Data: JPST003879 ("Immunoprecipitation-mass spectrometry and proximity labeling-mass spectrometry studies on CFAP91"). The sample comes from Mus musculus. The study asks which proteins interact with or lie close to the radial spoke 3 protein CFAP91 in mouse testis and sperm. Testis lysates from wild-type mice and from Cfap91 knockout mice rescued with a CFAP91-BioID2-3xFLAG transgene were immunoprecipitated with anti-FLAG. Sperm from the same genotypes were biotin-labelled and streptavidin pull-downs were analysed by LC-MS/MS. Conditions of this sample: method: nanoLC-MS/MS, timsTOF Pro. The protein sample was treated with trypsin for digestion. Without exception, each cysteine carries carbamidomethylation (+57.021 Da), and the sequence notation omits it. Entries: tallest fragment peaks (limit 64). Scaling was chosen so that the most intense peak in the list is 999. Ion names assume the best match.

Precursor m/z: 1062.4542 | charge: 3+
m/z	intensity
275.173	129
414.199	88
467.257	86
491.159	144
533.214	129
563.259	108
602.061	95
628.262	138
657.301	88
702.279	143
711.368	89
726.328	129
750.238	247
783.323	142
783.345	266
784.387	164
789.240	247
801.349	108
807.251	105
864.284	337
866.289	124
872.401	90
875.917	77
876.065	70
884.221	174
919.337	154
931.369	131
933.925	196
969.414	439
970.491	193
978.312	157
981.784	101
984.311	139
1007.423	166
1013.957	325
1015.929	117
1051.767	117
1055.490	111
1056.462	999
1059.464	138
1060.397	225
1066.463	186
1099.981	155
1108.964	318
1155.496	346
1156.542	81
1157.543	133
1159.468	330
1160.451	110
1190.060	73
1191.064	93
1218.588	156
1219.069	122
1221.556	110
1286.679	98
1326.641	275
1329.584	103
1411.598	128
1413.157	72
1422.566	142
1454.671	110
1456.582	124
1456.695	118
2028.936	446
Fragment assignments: 275.173 (y2 +QK); 563.259 (y5 +GCA); 726.328 (y6 +Y); 783.345 (y7 +G); 969.414 (y8 +W); 1056.462 (y9 +S); 1454.671 (y13); 784.387 (y14++ +L); 933.925 (y17++ +NGQ); 1013.957 (y18++ +C); 1190.060 (y22++); 1218.588 (y23++ +G); 491.159 (b4); 750.238 (b7 +GDS); 807.251 (b8 +G); 864.284 (b9 +G); 1060.397 (b11 +PV); 1159.468 (b12 +V); 789.240 (b8-H2O)
Match: DSCQGDSGGPVVCNGQLQ[+0.9840]GIVSWGYGCAQK
Assignment confidence: 80%
Could also be: DSCQGDSGGPVVCN[+0.9840]GQLQGIVSWGYGCAQK (confidence 15%)
Same sequence; the site is what is uncertain.